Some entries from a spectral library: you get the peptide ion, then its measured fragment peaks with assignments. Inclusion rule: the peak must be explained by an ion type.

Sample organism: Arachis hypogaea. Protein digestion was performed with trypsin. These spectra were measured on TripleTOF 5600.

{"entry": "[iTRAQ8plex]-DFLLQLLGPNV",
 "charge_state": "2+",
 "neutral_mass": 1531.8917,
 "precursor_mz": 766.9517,
 "x": [155.082, 212.104, 232.129, 269.124, 329.182, 369.178, 386.201, 420.233, 567.297, 652.404, 680.390, 793.478, 893.534, 921.536, 1034.610, 1147.703, 1204.716],
 "abundance": [9, 15, 8, 8, 48, 10, 18, 32, 16, 12, 40, 35, 11, 100, 34, 47, 15],
 "assignment": ["int(GP)", "int(PN)", "y2", "int(GPN)", "y3", "y4-NH3", "y4", "b1", "b2", "a3", "b3", "b4", "a5", "b5", "b6", "b7", "b8"]}
Estimated confidence: 99%